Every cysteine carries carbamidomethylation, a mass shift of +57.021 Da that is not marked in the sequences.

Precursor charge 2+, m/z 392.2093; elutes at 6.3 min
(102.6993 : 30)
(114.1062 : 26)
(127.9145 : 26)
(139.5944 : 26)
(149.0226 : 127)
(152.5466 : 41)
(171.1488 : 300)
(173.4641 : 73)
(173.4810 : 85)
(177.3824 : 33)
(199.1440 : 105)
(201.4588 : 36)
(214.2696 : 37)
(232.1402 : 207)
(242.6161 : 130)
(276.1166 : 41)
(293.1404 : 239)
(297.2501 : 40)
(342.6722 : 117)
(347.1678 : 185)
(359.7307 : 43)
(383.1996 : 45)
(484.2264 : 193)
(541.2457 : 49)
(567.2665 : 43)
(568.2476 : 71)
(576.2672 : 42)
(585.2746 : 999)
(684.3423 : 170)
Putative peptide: VVTHDGR (near certain)
Chemical formula: C32H54N12O11
Theoretical neutral mass: 782.4035 Da
Precursor error: +0.7 ppm
Share of listed intensity explained: 79%
Bond coverage: 5 of 6
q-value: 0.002
Measured neutral mass: 782.404 Da
Cleavage: one end was not made by the enzyme
Peaks accounted for: {"171.1488": "a2", "199.1440": "b2", "232.1402": "y2", "242.6161": "y4^2", "293.1404": "y5^2", "342.6722": "y6^2", "347.1678": "y3", "383.1996": "p-18^2", "484.2264": "y4", "567.2665": "y5-18", "568.2476": "y5-17", "585.2746": "y5", "684.3423": "y6"}

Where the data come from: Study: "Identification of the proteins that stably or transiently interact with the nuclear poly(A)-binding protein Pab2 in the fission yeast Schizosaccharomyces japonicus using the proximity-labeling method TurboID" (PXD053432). The sample originates from Schizosaccharomyces japonicus. Recorded for this sample: material: vegetative cells; genotype: parental strain (untagged); treatment: no bait (parental control); extract: streptavidin enrichment of biotinylated proteins. Peptides were produced with trypsin as the protease. Data were collected with HCD fragmentation on Orbitrap Fusion.